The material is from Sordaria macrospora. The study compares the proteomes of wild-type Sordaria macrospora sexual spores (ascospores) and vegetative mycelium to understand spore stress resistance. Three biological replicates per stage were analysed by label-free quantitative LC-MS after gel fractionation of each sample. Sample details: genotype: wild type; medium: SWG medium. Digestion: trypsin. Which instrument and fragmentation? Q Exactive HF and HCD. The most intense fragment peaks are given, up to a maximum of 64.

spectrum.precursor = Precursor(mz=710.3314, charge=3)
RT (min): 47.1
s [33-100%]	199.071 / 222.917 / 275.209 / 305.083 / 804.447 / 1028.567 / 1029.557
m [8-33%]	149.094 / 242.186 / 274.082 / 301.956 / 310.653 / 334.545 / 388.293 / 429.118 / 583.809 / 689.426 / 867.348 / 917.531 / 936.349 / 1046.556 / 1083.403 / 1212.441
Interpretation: (carb)-FPGFDMESEELDAETLKK, less likely, 35% or anything else, more likely than not, 65%
Observed mass: 2127.972 Da
Peak labels: 242.19 internal-LK, 275.21 y2, 388.29 y3, 689.43 y6, 804.45 y7, 867.35 b7, 917.53 y8, 936.35 b8-18, 1028.57 y9-18, 1029.56 y9-17, 1046.56 y9, 1083.40 b9, 1212.44 b10